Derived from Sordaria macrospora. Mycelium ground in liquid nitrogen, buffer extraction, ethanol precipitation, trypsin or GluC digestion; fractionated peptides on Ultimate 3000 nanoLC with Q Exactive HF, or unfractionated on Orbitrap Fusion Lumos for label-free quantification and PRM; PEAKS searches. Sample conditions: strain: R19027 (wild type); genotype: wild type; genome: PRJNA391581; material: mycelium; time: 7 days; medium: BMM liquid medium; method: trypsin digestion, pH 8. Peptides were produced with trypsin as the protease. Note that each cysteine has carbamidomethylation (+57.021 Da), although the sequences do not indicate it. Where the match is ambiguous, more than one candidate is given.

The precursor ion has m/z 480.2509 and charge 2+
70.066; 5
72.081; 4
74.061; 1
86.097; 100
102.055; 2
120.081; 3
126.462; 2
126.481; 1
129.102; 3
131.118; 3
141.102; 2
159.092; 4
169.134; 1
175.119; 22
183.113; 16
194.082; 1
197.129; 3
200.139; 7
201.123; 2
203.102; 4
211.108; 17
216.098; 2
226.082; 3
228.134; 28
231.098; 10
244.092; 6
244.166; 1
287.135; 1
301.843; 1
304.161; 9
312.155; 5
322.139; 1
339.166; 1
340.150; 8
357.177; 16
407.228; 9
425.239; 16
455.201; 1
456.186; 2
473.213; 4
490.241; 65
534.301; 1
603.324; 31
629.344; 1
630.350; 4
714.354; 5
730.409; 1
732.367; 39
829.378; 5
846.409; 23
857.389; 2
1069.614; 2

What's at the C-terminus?
R (arginine).

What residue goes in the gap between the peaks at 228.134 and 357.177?
Measured gap 129.043 versus residue mass 129.043: a match to glutamate (E).

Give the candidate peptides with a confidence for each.
LNEIWER (very high, 99%)

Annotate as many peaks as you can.
86.097 immonium L/I | 102.055 immonium E | 159.092 immonium W | 175.119 y1 | 200.139 a2 | 211.108 b2-NH3 | 216.098 int. NE-CO | 226.082 int. NE-H2O | 228.134 b2 | 244.092 int. NE | 287.135 y2-NH3 | 304.161 y2 | 339.166 b3-H2O | 340.150 b3-NH3 | 357.177 b3 | 473.213 y3-NH3 | 490.241 y3 | 603.324 y4 | 714.354 y5-H2O | 732.367 y5 | 829.378 y6-NH3 | 846.409 y6

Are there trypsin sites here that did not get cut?
None present.

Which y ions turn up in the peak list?
y1, y2, y3, y4, y5 and y6.